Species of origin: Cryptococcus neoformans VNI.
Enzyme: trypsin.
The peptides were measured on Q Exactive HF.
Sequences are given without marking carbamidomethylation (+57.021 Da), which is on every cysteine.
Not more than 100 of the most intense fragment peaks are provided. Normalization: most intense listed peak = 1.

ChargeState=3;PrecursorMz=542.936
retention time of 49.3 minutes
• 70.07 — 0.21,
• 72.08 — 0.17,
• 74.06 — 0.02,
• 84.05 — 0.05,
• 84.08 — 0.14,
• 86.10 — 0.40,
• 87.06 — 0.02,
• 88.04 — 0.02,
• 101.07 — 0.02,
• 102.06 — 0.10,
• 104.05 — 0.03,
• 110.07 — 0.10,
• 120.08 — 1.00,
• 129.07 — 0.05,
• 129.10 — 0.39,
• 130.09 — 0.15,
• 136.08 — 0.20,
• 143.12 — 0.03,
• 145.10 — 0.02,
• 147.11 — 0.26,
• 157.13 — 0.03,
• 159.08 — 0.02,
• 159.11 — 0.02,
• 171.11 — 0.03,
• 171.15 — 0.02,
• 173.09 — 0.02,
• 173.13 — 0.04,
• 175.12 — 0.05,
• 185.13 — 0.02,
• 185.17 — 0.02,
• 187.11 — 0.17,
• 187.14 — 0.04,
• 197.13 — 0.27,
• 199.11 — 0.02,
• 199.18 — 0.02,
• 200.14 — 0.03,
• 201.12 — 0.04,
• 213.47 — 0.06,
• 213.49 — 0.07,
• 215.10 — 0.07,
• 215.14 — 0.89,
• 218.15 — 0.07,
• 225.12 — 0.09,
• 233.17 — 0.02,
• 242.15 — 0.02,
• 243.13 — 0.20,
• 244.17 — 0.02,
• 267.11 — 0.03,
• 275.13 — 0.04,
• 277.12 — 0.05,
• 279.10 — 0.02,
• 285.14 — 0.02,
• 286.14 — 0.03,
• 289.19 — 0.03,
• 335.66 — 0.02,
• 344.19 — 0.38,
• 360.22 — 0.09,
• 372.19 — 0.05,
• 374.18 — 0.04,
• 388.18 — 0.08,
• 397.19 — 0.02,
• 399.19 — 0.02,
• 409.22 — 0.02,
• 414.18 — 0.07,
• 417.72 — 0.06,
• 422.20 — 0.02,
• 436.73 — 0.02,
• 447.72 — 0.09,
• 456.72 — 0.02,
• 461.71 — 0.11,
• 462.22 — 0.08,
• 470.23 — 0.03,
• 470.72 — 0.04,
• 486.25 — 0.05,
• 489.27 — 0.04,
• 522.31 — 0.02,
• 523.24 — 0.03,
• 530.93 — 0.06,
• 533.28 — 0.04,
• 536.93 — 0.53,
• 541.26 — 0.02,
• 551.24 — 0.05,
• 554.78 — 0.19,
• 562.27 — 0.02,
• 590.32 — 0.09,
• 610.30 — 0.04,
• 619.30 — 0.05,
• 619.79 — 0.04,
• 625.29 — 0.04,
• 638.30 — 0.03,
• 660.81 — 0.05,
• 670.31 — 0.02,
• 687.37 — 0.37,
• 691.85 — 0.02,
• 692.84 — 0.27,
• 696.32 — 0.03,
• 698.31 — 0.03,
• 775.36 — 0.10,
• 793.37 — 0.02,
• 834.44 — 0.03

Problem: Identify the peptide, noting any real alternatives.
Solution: EIFEHHFPTEAAAK
Posterior probability: 99%
Competing matches: none

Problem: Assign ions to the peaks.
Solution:
* 70.07 = immonium P
* 74.06 = y1 2+
* 84.05 = immonium E-H2O
* 84.08 = immonium K-NH3
* 86.10 = immonium L/I
* 102.06 = a1
* 110.07 = immonium H
* 120.08 = immonium F
* 129.10 = y1-H2O
* 130.09 = y1-NH3
* 145.10 = y3 2+
* 147.11 = y1
* 171.11 = int. PT-CO
* 199.11 = int. PT
* 200.14 = y2-H2O
* 201.12 = y2-NH3
* 215.14 = a2
* 218.15 = y2
* 225.12 = b2-H2O
* 243.13 = b2
* 267.11 = int. EH
* 275.13 = int. HH
* 277.12 = int. FE
* 285.14 = int. HF
* 289.19 = y3
* 344.19 = y7 2+
* 360.22 = y4
* 372.19 = b3-H2O
* 388.18 = b6-H2O 2+
* 397.19 = b6 2+
* 399.19 = int. PTEA
* 414.18 = int. FEH
* 417.72 = y8 2+
* 422.20 = int. HHF
* 461.71 = b7-H2O 2+
* 470.23 = int. PTEAA
* 470.72 = b7 2+
* 486.25 = y9 2+
* 489.27 = y5
* 536.93 = precursor-H2O 3+
* 541.26 = int. PTEAAA
* 551.24 = int. FEHH
* 554.78 = y10 2+
* 590.32 = y6
* 610.30 = y11-H2O 2+
* 619.30 = y11 2+
* 625.29 = b10-H2O 2+
* 638.30 = b5-H2O
* 660.81 = b11-H2O 2+
* 687.37 = y7
* 692.84 = y12 2+
* 696.32 = b12-H2O 2+
* 775.36 = b6-H2O
* 793.37 = b6
* 834.44 = y8